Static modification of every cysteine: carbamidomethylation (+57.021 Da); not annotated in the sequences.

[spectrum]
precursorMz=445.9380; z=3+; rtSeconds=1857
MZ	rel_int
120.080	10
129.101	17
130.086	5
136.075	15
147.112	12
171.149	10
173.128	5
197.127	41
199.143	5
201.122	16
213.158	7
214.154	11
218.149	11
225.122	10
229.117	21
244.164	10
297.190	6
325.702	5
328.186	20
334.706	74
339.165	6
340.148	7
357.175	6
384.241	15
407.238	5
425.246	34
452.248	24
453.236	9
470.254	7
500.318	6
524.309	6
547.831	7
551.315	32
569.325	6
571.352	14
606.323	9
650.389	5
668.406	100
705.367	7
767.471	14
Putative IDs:
  QLDLVVPAKQPK (confidence 0.99)
Modifications: none
Cleavages seen: 9 of 11
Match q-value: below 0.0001
Protein's organism: Caenorhabditis elegans
Measured neutral mass: 1334.792 Da
Residues the ladder does not order: Q1-L2, K9-Q10
Peak annotations:
147.112: y1
244.164: y2
500.318: y4
571.352: y5
334.706: y6++
767.471: y7
384.241: y7++
547.831: y10++
357.175: b3
470.254: b4
569.325: b5
129.101: y1-H2O
130.086: y1-NH3
225.122: b2-NH3
339.165: b3-H2O
340.148: b3-NH3
452.248: b4-H2O
453.236: b4-NH3
551.315: b5-H2O
650.389: b6-H2O
214.154: a2
171.149: int(VV-CO)
197.127: int(VP)
199.143: int(VV)
201.122: int(LD-CO)
213.158: int(LV)
229.117: int(LD)
297.190: int(PAK)
328.186: int(DLV)
425.246: int(PAKQ)

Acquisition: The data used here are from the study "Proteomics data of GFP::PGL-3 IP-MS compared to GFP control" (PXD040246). Source species: Caenorhabditis elegans. Sample conditions: material: embryos; treatment: heat stress (26 °C); extract: GFP-Trap immunoprecipitation. Digestion of the proteins employed trypsin. Data were collected with HCD fragmentation on Orbitrap Exploris 480.